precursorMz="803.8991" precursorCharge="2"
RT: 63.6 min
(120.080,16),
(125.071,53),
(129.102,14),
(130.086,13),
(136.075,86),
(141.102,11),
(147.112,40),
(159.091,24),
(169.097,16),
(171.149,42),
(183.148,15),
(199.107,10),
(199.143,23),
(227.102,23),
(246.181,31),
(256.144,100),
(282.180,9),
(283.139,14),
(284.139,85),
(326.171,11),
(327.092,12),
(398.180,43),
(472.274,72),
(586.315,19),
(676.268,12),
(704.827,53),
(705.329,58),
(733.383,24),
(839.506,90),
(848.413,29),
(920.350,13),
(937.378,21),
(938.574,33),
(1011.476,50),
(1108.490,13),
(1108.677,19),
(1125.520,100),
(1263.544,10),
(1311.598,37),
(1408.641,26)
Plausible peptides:
1) VVPWNYDFNPEVK - 99%
Molecular formula: C77H107N17O21
Calculated monoisotopic mass: 1605.7827 Da
Bonds covered: 10 of 12
Protein match: CAD protein-like isoform X1 (LOC116308028, A0A6P8J8Y9)
Location: 224-236
Measured neutral mass: 1605.784 Da
Order taken from the database: P10-E11
Peak assignments: 1125.520 = y9, 256.144 = PW-CO internal, 136.075 = imm(Y), 284.139 = PW internal, 472.274 = y4, 705.329 = y11^2 13C, 704.827 = y11^2, 1011.476 = y8, 398.180 = PWN internal, 171.149 = a2, 147.112 = y1, 1311.598 = y10, 246.181 = y2, 848.413 = y7, 1408.641 = y11, 733.383 = y6, 159.091 = imm(W), 227.102 = PE internal, 199.143 = b2, 586.315 = y5, 120.080 = imm(F), 129.102 = y1-H2O, 1108.490 = y9-NH3, 130.086 = y1-NH3, 676.268 = PWNYD internal, 326.171 = PEV internal, 199.107 = PE-CO internal

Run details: The analysed material came from Actinia fragacea. Conditions of this sample: material: nematocysts; extract: SDT buffer protein extract, trypsin digest. The sample was digested using trypsin. Measurements were performed with Q Exactive HF as the instrument.